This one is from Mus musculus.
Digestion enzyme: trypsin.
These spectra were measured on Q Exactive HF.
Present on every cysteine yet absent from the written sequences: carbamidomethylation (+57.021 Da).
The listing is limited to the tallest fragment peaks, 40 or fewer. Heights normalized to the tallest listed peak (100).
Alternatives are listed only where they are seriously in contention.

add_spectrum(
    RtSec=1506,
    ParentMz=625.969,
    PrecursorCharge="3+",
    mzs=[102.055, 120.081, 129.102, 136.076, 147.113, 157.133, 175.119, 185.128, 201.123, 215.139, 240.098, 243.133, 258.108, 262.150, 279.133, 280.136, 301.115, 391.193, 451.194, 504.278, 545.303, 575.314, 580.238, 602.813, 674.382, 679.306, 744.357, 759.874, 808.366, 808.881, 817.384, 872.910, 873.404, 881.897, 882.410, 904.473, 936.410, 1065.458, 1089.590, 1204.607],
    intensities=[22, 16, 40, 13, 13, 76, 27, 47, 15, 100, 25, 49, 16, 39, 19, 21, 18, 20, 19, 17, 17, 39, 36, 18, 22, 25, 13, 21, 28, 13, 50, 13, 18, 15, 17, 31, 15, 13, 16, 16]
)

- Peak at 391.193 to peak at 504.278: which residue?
  Gap 113.085: leucine or isoleucine (L/I), residue mass 113.084.

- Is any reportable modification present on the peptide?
  Yes (deamidation on N7).

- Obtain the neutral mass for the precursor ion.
  1874.885 Da, i.e. (m/z − 1.00728) × 3.

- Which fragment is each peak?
  175.119 -> y1 +R, 262.150 -> y2 +S, 391.193 -> y3 +E, 504.278 -> y4 +I, 575.314 -> y5 +A, 674.382 -> y6 +V, 904.473 -> y8 +TE, 1089.590 -> y10 +GK, 545.303 -> y10^2, 1204.607 -> y11 +N(deam), 602.813 -> y11^2, 759.874 -> y14^2 +GQE, 817.384 -> y15^2 +D, 243.133 -> b2 +LE, 808.881 -> y15-NH3^2, 872.910 -> y16-H2O^2, 215.139 -> a2, 157.133 -> AI-CO internal, 185.128 -> AI internal, 240.098 -> QE-H2O internal, 258.108 -> QE internal, 301.115 -> DGQ internal, 102.055 -> immonium E, 873.404 -> y16-H2O^2 iso1

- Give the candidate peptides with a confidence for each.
  1. LEDGQEN(deam)GKTEVAIESR | 99%

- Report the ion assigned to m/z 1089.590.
  m/z 1089.590 is due to y10, that is, the last 10 residues (GKTEVAIESR), charge 1+.

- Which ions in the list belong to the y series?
  y1, y2, y3, y4, y5, y6, y8, y10, y11, y14 and y15.

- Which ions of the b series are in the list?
  b2.